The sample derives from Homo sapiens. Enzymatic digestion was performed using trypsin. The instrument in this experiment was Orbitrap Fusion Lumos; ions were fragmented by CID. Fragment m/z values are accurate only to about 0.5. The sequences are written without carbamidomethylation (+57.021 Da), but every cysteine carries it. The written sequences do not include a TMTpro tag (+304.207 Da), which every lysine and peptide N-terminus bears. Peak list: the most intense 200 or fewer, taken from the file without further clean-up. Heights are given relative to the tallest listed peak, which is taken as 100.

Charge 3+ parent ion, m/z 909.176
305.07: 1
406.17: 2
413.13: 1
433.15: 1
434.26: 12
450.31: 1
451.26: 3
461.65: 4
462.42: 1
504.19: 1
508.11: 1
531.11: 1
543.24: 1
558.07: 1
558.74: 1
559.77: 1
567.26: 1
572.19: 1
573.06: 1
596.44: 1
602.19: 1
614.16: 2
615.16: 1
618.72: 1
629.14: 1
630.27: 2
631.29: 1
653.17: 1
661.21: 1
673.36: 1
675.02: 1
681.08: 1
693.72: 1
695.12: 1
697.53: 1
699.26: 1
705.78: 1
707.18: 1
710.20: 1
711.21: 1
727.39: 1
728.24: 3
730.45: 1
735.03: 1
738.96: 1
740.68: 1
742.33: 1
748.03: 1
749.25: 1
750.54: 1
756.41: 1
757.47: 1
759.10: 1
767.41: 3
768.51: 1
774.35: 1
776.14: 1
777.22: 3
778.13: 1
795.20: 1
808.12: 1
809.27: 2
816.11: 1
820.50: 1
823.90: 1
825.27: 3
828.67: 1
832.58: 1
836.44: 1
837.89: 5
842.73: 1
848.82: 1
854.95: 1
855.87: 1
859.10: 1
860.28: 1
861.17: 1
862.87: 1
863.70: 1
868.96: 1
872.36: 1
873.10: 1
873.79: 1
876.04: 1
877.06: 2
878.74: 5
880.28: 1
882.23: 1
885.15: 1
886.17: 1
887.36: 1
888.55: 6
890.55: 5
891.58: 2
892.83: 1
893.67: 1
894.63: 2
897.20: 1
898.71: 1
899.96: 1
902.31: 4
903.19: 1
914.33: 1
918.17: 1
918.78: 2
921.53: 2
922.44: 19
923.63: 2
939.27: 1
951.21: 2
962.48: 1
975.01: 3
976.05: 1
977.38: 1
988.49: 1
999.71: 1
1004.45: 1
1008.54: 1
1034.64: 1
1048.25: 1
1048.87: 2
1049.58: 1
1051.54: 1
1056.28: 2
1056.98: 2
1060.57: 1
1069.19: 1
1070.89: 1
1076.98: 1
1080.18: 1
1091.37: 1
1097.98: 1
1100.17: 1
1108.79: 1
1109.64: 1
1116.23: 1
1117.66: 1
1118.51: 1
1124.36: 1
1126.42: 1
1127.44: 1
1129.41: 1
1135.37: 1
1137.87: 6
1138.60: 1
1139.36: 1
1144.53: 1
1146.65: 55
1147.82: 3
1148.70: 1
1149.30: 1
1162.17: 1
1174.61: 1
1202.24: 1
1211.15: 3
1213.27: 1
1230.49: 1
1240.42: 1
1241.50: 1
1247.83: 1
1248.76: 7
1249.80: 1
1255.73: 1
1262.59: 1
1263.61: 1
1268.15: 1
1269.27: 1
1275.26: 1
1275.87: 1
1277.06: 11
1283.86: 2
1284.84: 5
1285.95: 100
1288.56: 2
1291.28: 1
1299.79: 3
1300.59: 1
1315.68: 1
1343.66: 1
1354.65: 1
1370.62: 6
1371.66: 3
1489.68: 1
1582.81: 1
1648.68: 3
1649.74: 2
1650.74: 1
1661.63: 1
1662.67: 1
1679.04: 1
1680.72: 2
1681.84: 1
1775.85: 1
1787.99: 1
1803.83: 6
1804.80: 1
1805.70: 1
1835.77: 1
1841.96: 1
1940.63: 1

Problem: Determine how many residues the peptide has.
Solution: 18 residues in total.

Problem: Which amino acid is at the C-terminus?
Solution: K, that is, lysine.

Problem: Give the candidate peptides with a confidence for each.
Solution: EPVFIPRPGITYEPPNYK
Match confidence: 0.99
Close rivals: none close

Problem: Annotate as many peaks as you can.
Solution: 1146.65 [y17^2+], 922.44 [y5], 434.26 [b1 or y1-NH3], 1803.83 [b13], 890.55 [b5], 837.89 [b12^2+], 902.31 [b13^2+], 461.65 [y5^2+], 825.27 [y4], 451.26 [y1], 777.22 [b4], 975.01 [y14^2+], 728.24 [y3], 891.58 [b5 13C], 951.21 [b14^2+], 406.17 [a1], 923.63 [y5 13C], 1804.80 [b13 13C], 778.13 [b4 13C]

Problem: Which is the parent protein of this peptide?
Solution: Myosin-binding protein C, cardiac-type (MYBPC3, Q14896), residues 1156 to 1173.

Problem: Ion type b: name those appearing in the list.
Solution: b4, b5, b12, b13 and b14.

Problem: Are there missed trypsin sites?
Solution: Zero.

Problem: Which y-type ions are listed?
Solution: y1, y3, y4, y5, y14 and y17.